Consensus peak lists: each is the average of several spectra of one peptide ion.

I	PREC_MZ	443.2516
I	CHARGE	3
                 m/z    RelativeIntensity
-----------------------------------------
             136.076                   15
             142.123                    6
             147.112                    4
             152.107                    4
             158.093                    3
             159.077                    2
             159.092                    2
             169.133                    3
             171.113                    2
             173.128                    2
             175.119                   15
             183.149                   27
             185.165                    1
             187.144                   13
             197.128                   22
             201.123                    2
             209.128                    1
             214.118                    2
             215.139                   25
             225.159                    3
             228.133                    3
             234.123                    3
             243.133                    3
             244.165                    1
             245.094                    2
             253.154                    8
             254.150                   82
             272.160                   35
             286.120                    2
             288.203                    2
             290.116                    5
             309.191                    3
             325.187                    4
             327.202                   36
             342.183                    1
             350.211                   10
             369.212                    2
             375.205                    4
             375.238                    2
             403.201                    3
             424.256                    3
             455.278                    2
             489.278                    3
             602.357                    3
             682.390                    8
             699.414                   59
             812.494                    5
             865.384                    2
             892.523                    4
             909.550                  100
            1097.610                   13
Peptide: LTGM[+15.9949]PIPLNSLR
Confidence: confident
Alternative assignments: none
Mods: oxidation on M4 | Molecular formula: C58H102N16O17S | Calculated mass: 1326.7330 Da | Source protein: Outer-membrane lipoprotein LolB (lolB, P61320) | Stretches of unproven order: L1-T2
Matched peaks: 158.093 = y1-NH3 | 159.077 = int(TG) | 173.128 = int(SL-CO) | 175.119 = y1 | 187.144 = a2 | 197.128 = b2-H2O | 201.123 = int(SL) | 215.139 = b2 | 228.133 = int(LN) | 244.165 = a3 | 245.094 = int(M[+15.9949]P) | 254.150 = b3-H2O | 272.160 = b3 | 288.203 = y2 | 325.187 = int(PLN) | 350.211 = y6^2 | 375.238 = y3 | 455.278 = y8^2 | 489.278 = y4 | 602.357 = y5 | 682.390 = y6-NH3 | 699.414 = y6 | 812.494 = y7 | 892.523 = y8-NH3 | 909.550 = y8

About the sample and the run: This sample is of Escherichia coli origin. These are HCD spectra.